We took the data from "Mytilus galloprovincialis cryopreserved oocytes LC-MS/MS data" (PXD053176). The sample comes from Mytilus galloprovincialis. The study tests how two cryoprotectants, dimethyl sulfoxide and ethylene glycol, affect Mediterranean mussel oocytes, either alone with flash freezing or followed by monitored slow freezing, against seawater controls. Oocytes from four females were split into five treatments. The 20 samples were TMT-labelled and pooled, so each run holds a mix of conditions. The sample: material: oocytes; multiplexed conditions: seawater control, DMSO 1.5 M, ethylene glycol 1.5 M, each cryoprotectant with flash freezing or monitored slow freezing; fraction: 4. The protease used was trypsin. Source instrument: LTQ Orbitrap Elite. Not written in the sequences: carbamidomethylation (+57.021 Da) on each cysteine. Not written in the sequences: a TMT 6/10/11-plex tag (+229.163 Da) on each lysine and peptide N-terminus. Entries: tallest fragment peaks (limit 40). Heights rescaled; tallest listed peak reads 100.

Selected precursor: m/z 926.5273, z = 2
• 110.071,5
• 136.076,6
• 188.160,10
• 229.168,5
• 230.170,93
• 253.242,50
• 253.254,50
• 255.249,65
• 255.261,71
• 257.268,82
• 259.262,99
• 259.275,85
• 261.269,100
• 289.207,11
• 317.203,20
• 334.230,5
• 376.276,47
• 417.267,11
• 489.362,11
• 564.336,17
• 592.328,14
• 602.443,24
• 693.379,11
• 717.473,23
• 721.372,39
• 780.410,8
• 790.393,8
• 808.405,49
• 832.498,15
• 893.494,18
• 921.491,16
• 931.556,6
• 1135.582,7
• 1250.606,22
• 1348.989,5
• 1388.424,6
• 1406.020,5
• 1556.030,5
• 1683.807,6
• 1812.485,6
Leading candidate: SQFESIVN[Deamidated]DLIK (confidence 0.99)
Mods: deamidation on N8; Molecular formula: C78[13C]8H140N16[15N]2O26; Precursor error: +0.3 ppm; Cleavages seen: 10 of 11; Protein match: Molecular chaperone DnaK (MGAL_10B029984, A0A8B6FW92); Neutral mass: 1851.040 Da; Residues the ladder does not order: Q2-F3
Identified fragments:
| m/z | ion |
|---|---|
| 230.170 | whole tag |
| 289.207 | a1 |
| 317.203 | b1 |
| 376.276 | y1 |
| 417.267 | a2 |
| 489.362 | y2 |
| 564.336 | a3 |
| 592.328 | b3 |
| 602.443 | y3 |
| 693.379 | a4 |
| 717.473 | y4 |
| 721.372 | b4 |
| 780.410 | a5 |
| 790.393 | b5-18 |
| 808.405 | b5 |
| 832.498 | y5 |
| 893.494 | a6 |
| 921.491 | b6 |
| 1135.582 | b8 |
| 1250.606 | b9 |